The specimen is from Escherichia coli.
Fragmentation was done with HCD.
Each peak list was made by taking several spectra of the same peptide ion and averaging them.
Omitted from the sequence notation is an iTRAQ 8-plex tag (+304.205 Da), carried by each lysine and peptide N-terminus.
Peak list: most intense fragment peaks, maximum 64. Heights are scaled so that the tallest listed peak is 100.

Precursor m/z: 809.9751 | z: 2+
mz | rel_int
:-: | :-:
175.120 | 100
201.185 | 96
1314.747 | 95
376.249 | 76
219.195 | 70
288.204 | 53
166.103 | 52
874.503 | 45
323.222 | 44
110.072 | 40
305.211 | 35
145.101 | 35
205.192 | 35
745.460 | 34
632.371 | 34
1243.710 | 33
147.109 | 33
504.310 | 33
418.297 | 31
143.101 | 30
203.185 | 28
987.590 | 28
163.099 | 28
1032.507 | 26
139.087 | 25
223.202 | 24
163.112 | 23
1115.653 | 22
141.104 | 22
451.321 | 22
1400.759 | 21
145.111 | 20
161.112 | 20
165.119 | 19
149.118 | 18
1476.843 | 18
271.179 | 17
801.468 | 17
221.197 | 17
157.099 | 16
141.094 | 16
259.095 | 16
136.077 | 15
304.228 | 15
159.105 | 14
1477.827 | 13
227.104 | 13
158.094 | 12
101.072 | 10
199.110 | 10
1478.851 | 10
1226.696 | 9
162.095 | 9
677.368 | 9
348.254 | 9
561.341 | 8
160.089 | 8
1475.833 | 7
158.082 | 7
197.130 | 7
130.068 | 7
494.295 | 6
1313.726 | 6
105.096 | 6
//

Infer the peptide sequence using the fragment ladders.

Given a precursor m/z of 809.9751 and a charge of 2+, the neutral mass equals 1617.936 Da.

y ladder, starting at 19.018 for water plus a proton, read from the C-terminus:
y1 175.120: +156.102 = R
y2 288.204: +113.084 = L/I
y? 561.341: +273.137 = a gap, left open
y? 1115.653: +554.312 = a gap, left open
y? 1243.710: +128.057 = Q
Going from the last y ion to the whole peptide (MH+): 375.23 = A with the terminal +304.21

The b series goes from the N-terminus, and its starting value is a proton (1.007):
b1 376.249: +375.242 = A with the terminal +304.21
b2 504.310: +128.061 = Q
b3 632.371: +128.061 = Q
b4 745.460: +113.089 = L/I
b5 874.503: +129.043 = E
b6 987.590: +113.087 = L/I

From b 987.590, y 561.341 and the neutral mass: 71.02 = A

That gives AQQLELA<gap 273.137>LR; these steps do not settle the rest. L stands for leucine or isoleucine, which have the same mass.

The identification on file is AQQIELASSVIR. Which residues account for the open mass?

273.137 Da is SSV, whose residues add up to 273.132.
The peptide's calculated mass is 1617.936 Da.

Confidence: 0.99
Annotated peaks:
y1: 175.120
b10-17: 1314.747
b1: 376.249
y2: 288.204
b5: 874.503
tag ion: 305.211
b4: 745.460
b3: 632.371
y11: 1243.710
b2: 504.310
b6: 987.590
y10: 1115.653
y2-17: 271.179
precursor-17(2+): 801.468
y1-17: 158.094
Q immonium: 101.072
y11-17: 1226.696
a1: 348.254
y5: 561.341
y9(2+): 494.295
b10-18: 1313.726